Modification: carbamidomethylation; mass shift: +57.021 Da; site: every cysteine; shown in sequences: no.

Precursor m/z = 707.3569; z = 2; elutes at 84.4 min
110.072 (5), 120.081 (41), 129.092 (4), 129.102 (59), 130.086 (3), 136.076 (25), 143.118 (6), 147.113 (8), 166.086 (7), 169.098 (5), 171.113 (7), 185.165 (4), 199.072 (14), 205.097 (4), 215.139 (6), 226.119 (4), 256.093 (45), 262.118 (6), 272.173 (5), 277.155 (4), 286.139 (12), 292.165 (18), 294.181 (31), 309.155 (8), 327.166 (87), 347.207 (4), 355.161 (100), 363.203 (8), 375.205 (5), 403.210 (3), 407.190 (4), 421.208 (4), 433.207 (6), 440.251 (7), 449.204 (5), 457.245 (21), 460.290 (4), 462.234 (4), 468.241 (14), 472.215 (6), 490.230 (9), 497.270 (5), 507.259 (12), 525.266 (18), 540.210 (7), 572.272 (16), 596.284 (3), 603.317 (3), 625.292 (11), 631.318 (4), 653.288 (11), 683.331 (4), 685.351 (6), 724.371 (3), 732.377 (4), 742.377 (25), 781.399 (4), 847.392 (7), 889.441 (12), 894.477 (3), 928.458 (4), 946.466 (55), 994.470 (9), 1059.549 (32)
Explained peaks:
120.081,immonium F
136.076,immonium Y
143.118,internal IG-28
166.086,y(1)
171.113,internal IG
199.072,b(2)
205.097,internal GF
256.093,b(3)
262.118,internal GFG
277.155,y(2)-17
286.139,internal GID
292.165,internal YK
294.181,y(2)
327.166,a(4)
355.161,b(4)
375.205,internal IGFG
407.190,internal DYK
433.207,internal FGID
440.251,a(5)
449.204,internal GIDY
457.245,y(3)
468.241,b(5)
497.270,a(6)
507.259,b(6)-18
525.266,b(6)
572.272,y(4)
685.351,y(5)
724.371,y(6)-18
742.377,y(6)
889.441,y(7)
928.458,y(8)-18
946.466,y(8)
1059.549,y(9)
Assignment: TN(-nh3)GVIGFGIDYKF
Probability: 75%

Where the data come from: The sample was prepared from Segatella baroniae B14. Recorded for this sample: strain: B14; material: cells; medium: M2-B. enzyme=trypsin. Instrument: Q Exactive HF; fragmentation: HCD.